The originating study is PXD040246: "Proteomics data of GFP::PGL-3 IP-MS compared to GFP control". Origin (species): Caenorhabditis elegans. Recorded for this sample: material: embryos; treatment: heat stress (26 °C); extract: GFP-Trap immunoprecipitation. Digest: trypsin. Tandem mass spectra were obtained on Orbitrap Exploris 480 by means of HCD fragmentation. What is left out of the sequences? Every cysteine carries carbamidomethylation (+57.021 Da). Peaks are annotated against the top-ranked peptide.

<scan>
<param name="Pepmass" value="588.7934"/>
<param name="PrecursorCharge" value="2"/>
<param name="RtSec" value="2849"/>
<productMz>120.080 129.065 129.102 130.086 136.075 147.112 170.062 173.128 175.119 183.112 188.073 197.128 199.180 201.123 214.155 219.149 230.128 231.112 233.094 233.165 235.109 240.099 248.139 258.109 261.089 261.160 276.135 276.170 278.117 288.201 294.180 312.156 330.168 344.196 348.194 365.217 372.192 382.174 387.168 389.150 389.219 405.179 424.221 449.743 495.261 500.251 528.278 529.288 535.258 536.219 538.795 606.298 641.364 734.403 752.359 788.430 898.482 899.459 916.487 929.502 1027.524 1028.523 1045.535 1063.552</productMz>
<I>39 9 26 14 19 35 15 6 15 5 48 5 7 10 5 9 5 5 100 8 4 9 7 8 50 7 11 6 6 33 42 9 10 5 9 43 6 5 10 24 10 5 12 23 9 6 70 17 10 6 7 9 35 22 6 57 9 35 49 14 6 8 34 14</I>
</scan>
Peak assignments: 147.112: y1, 294.180: y2, 365.217: y3, 528.278: y4, 641.364: y5, 788.430: y6, 916.487: y7, 1045.535: y8, 261.089: b2, 389.150: b3, 536.219: b4, 129.102: y1-18, 130.086: y1-17, 276.170: y2-18, 348.194: y3-17, 899.459: y7-17, 1027.524: y8-18, 233.094: a2, 233.165: int. FI-28, 235.109: int. YA, 240.099: int. EQ-18, 248.139: int. QF-28, 258.109: int. EQ, 261.160: int. FI, 276.135: int. QF, 382.174: int. YAF, 389.219: int. QFI, 424.221: int. FIY, 495.261: int. FIYA, 120.080: imm. F, 136.075: imm. Y
Likeliest peptide: MEQFIYAFK, probability 0.99
Monoisotopic mass: 1175.5685 Da
Precursor mass error: +3.2 ppm
Matched intensity: 68%
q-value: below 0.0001
Precursor neutral mass: 1175.572 Da
Order not fixed by the main ion series: none